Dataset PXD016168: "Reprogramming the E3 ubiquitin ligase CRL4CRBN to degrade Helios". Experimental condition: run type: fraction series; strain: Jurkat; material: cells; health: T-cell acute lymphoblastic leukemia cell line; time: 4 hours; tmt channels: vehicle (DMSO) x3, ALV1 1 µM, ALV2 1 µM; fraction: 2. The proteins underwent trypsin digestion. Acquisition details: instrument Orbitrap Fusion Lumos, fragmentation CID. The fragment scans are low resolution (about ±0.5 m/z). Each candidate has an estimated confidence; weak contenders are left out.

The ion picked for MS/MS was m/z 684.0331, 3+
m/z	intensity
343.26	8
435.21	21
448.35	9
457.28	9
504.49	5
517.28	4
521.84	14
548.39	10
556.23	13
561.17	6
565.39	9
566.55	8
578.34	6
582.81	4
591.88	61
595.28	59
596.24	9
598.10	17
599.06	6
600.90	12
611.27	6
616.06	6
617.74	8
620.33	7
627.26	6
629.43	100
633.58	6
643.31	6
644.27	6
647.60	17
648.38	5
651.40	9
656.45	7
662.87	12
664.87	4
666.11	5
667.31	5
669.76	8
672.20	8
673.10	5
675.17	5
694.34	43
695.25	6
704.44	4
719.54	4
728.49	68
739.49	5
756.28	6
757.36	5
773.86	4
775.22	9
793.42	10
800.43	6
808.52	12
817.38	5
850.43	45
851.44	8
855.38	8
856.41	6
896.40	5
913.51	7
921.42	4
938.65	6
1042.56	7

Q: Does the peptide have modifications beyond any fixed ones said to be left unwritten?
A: Yes, it has a TMT 6/10/11-plex tag on the N-terminus and carbamidomethylation on C14.

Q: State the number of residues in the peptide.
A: Residue count: 17.

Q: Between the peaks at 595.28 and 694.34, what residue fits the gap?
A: A difference of 99.06 is observed; it matches valine (V), residue mass 99.07.

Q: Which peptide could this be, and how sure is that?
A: (tmt)-LPTGTTLESAGVVC(cam)PYR
Conf.: secure
Not ruled out: none found

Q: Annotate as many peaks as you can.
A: {"629.43": "b_11(2+)", "728.49": "b_13(2+)", "591.88": "b_10-H2O(2+)", "595.28": "y_4", "850.43": "y_7", "694.34": "y_5", "435.21": "y_3", "521.84": "b_8(2+)", "556.23": "b_9-H2O(2+)", "808.52": "b_14(2+)", "600.90": "b_10(2+)", "793.42": "y_6", "596.24": "y_4 13C", "565.39": "b_9(2+)", "457.28": "b_7(2+)", "343.26": "b_1", "851.44": "y_7 13C", "1042.56": "b_8", "913.51": "b_7", "800.43": "b_6", "695.25": "y_5 13C", "921.42": "y_8"}

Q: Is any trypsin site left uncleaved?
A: No, none.

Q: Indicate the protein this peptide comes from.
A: DNA polymerase subunit gamma-1 (POLG, P54098), residues 634 to 650.

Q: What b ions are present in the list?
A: b1, b6, b7, b8, b9, b10, b11, b13 and b14.